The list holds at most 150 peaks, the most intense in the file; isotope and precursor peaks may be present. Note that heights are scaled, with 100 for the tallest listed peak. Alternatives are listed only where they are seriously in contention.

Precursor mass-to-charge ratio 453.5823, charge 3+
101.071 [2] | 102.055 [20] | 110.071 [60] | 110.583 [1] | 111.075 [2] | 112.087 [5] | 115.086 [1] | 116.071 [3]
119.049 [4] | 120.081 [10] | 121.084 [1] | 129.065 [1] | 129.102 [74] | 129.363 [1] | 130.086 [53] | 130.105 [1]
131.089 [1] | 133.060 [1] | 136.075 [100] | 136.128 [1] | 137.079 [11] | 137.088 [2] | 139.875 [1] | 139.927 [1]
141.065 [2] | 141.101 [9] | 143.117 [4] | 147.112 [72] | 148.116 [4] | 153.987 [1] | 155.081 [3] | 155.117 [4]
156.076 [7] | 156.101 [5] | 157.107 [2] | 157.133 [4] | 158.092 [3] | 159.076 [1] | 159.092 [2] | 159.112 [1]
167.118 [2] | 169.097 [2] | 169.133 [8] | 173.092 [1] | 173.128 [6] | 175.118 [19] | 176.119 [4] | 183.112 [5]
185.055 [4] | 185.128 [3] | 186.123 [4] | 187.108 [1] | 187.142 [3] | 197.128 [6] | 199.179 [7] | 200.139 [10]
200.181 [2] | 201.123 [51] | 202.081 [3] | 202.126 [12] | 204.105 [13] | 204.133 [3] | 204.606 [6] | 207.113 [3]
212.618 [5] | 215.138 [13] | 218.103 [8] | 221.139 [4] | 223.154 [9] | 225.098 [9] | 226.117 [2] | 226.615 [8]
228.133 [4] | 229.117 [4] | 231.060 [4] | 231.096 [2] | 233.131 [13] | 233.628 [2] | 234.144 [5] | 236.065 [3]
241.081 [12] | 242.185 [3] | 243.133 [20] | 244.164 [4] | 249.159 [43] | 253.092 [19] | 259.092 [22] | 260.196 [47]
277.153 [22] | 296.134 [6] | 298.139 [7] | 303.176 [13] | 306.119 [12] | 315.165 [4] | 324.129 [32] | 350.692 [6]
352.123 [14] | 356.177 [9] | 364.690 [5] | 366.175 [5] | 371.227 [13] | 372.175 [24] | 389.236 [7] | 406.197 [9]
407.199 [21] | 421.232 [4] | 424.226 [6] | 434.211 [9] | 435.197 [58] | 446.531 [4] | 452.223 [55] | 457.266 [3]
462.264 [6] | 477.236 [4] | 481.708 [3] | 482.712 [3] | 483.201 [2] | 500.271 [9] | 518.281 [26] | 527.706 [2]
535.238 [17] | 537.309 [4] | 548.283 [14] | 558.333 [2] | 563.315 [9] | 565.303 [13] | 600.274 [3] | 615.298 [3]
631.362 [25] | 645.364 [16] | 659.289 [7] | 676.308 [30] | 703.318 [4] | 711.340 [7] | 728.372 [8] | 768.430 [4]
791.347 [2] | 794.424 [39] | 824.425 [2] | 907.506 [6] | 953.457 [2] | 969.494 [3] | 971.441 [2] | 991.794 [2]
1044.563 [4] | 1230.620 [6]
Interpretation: KADHIYIEEIK - 0.99
Molecular formula: C62H99N15O19 | Calculated monoisotopic mass: 1357.7242 Da | Precursor error: +0.7 ppm | Share of listed intensity explained: 65% | Backbone bonds with an ion: 10 of 10 | From protein: GMP synthase [glutamine-hydrolyzing] (DASC09_029500, A0AAV5QM50) | Location: 427-437 | Observed mass: 1357.725 Da | Order not shown by the fragments: none
Fragment ions: 147.11 [y1], 260.20 [y2], 389.24 [y3], 518.28 [y4], 631.36 [y5], 794.42 [y6], 907.51 [y7], 1044.56 [y8], 1230.62 [y10], 200.14 [b2], 315.17 [b3], 226.62 [b4^2], 565.30 [b5], 728.37 [b6], 364.69 [b6^2], 421.23 [b7^2], 129.10 [y1-18], 130.09 [y1-17], 242.19 [y2-18], 371.23 [y3-18], 500.27 [y4-18], 183.11 [b2-17], 298.14 [b3-17], 434.21 [b4-18], 435.20 [b4-17], 218.10 [b4-17^2], 548.28 [b5-17], 711.34 [b6-17], 356.18 [b6-17^2], 824.43 [b7-17], 953.46 [b8-17], 477.24 [b8-17^2], 537.31 [a5], 215.14 [int IE-28], 225.10 [int DH-28], 231.10 [int EE-28], 241.08 [int EE-18], 243.13 [int IE], 249.16 [int IY-28], 253.09 [int DH], 259.09 [int EE], 277.15 [int IY], 324.13 [int ADH], 366.18 [int DHI], 372.18 [int IEE], 406.20 [int YIE], 535.24 [int YIEE], 102.06 [immonium E], 110.07 [immonium H], 136.08 [immonium Y], 111.08 [immonium H 13C], 130.11 [y1-18 13C], 131.09 [y1-17 13C], 137.08 [immonium Y 13C], 148.12 [y1 13C]

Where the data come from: Derived from Saccharomycopsis capsularis. Sample conditions: strain: CBS5638; material: cells; treatment: sporulation; time: 24 days; medium: YM agar. The digesting enzyme was trypsin. Mass spectrometer used: Q Exactive. Fragments with a clear isotope pattern were recalculated as singly charged ions.